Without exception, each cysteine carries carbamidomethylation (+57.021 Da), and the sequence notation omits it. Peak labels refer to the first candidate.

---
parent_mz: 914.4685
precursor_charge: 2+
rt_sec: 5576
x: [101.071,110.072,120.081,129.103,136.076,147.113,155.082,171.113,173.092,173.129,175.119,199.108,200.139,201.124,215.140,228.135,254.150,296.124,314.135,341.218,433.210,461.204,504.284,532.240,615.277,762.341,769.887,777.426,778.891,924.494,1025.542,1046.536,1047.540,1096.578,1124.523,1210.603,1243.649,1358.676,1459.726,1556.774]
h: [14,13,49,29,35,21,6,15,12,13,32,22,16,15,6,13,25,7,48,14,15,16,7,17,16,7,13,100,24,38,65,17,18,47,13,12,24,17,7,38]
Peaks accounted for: 175.119 -> y(1) +R; 777.426 -> y(7); 924.494 -> y(8) +F; 1025.542 -> y(9) +T; 1096.578 -> y(10) +A; 1243.649 -> y(11) +F; 1358.676 -> y(12) +D; 1459.726 -> y(13) +T; 1556.774 -> y(14) +P; 778.891 -> y(14) 2+; 173.092 -> b(2) +AT; 769.887 -> y(14)-H2O 2+; 155.082 -> b(2)-H2O; 254.150 -> b(3)-H2O; 171.113 -> internal-PT-CO; 173.129 -> internal-TV-CO; 199.108 -> internal-PT; 201.124 -> internal-TV; 296.124 -> internal-PTD-H2O; 314.135 -> internal-PTD; 433.210 -> internal-TFPS; 461.204 -> internal-PTDF; 532.240 -> internal-PTDFA; 120.081 -> F immonium
Rank 1: ATVPTDFATFPSSAFLR
Posterior probability: 99%
Modified residues: none | Chemical formula: C85H126N20O25 | Precursor mass error: +1.2 ppm | Intensity explained: 73% | Bonds covered: 10 of 16 | From protein: Dynactin subunit 1 (DCTN1, Q14203)

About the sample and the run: organism=Homo sapiens. Recorded for this sample: material: bladder tissue; method: LC-MS/MS, Q Exactive HF. Fragmentation by HCD.